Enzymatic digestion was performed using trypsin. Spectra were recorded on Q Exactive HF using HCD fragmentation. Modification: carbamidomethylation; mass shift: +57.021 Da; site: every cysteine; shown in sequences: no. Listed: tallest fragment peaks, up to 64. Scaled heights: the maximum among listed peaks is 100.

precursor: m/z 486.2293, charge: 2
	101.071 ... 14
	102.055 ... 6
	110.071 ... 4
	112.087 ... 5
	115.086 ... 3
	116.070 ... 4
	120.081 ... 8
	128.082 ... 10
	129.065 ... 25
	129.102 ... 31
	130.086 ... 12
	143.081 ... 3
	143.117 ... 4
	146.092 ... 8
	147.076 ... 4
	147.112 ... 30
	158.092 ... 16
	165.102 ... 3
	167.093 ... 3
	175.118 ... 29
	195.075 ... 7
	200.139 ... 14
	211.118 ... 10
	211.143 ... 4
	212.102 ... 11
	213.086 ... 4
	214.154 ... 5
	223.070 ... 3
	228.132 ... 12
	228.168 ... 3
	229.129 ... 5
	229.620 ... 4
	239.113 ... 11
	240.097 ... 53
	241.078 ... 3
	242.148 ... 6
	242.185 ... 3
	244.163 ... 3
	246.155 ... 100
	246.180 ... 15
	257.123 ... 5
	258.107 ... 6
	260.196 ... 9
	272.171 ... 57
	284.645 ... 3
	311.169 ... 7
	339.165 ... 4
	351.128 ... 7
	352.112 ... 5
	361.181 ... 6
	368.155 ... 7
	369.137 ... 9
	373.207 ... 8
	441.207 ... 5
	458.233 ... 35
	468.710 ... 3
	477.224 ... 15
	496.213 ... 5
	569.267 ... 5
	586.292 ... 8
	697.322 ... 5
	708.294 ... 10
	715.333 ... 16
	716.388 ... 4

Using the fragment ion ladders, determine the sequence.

At charge 2+, a precursor m/z of 486.2293 gives a neutral mass of 970.444 Da.

y series read C-terminus first; origin at water plus a proton (19.018):
y1 175.118: +156.100 = R
y2 246.155: +71.037 = A
y3 361.181: +115.026 = D
y4 458.233: +97.052 = P
y5 586.292: +128.059 = Q
y6 715.333: +129.041 = E
Subtract the last y ion from the whole peptide (MH+): 256.12 = perhaps Q + Q

The steps fix [256.12 Da]EQPDAR, where a mass stands for residues that they leave open.

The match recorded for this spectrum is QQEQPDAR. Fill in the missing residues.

The gap of 256.12 is QQ, calculated 256.117.
Peptide mass: 970.447 Da (calculated).

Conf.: confident, 99%
Assignments: 101.071 a(1), 102.055 E immonium, 112.087 R-NH3 immonium, 158.092 y(1)-NH3, 175.118 y(1), 213.086 PD internal, 229.129 a(2), 229.620 y(4)^2, 239.113 b(2)-H2O, 240.097 b(2)-NH3, 246.155 y(2), 257.123 b(2), 258.107 QE internal, 284.645 y(5)-H2O^2, 361.181 y(3), 368.155 b(3)-H2O, 369.137 b(3)-NH3, 441.207 y(4)-NH3, 458.233 y(4), 477.224 parent-H2O^2, 496.213 b(4)-H2O, 569.267 y(5)-NH3, 586.292 y(5), 697.322 y(6)-H2O, 708.294 b(6)-H2O, 715.333 y(6)